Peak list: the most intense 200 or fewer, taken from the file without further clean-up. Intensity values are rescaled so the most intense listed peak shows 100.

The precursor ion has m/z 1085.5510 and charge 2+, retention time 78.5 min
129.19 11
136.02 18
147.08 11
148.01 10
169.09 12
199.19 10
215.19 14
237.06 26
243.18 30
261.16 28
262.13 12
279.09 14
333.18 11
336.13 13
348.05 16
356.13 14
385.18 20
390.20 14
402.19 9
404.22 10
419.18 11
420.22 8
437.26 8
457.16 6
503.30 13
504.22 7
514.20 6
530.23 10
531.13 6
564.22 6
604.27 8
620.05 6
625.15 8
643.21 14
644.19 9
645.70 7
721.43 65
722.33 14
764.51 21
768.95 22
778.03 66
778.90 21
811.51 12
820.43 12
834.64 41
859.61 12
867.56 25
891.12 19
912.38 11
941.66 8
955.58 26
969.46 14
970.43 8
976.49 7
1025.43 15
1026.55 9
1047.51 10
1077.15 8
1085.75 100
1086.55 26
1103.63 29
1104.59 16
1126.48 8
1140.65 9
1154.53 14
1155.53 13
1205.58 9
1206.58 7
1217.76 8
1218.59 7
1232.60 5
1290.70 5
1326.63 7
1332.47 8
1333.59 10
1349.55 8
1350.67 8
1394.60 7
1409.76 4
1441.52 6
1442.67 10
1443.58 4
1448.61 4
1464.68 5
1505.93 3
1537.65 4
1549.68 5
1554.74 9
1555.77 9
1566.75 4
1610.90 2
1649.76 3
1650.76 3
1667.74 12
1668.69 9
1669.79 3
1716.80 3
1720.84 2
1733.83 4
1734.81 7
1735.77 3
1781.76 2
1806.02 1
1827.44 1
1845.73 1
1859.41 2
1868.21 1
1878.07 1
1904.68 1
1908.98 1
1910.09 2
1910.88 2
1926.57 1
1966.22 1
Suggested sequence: VHVTKDMTLEGDDLILEIE
Certainty: 0.99
Mods: none | Elemental formula: C94H156N22O34S | Precursor mass error: -0.0 ppm | Share of listed intensity explained: 39% | Order taken from the database: V1-H2, K5-M7, G11-D12, I18-E19
Assigned peaks: 237.06 is b2 | 243.18 is y2-H2O or y4-H2O²⁺ | 261.16 is y2 | 336.13 is b3 | 390.20 is y3 | 419.18 is b4-H2O | 437.26 is b4 | 503.30 is y4 | 721.43 is b13²⁺ | 778.03 is b14²⁺ | 811.51 is b7 | 834.64 is b15²⁺ | 867.56 is y15²⁺ | 891.12 is b16²⁺ | 912.38 is b8 | 955.58 is b17²⁺ | 1025.43 is b9 | 1026.55 is b9 iso1 | 1154.53 is b10 | 1326.63 is b12 | 1441.52 is b13 | 1537.65 is b14-NH3 | 1554.74 is b14 | 1555.77 is b14 iso1 | 1649.76 is b15-H2O | 1667.74 is b15 | 1668.69 is b15 iso1 | 1716.80 is y15-NH3 | 1733.83 is y15 | 1910.09 is b17

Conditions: enzyme=trypsin. Acquisition: HCD on Orbitrap Fusion. Fragment m/z values are accurate only to about 0.5.